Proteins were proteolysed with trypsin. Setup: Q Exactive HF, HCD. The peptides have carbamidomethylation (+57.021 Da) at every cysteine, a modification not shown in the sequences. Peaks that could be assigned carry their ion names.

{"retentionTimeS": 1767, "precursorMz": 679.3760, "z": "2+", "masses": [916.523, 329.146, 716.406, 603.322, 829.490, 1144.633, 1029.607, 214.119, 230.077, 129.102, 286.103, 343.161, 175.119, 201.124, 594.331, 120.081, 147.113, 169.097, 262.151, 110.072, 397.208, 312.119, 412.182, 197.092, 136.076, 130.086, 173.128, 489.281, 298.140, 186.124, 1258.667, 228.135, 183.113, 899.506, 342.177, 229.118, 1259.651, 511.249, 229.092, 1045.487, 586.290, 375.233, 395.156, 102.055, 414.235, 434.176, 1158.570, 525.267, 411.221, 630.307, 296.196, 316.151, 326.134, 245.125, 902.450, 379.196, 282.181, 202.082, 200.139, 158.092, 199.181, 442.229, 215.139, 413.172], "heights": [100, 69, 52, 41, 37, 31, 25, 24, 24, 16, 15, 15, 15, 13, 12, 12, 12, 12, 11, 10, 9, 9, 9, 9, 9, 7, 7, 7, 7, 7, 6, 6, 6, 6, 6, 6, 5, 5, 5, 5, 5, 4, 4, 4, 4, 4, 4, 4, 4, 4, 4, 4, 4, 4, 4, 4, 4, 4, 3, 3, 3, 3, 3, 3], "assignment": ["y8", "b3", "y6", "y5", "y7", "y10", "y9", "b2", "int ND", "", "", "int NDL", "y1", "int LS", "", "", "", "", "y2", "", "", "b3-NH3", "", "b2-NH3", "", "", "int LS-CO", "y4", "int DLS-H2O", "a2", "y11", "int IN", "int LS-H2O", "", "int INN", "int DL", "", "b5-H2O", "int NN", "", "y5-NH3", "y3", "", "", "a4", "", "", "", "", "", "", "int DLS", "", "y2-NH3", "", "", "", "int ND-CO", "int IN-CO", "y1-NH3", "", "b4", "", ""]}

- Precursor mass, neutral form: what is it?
  Multiplying (m/z − 1.00728) by 2 gives a neutral mass of 1356.737 Da.

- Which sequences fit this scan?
  1) VNDLSLINNISR (99%)

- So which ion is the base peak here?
  The signal at m/z 916.523 corresponds to y8, namely the last 8 residues (SLINNISR), charge 1+.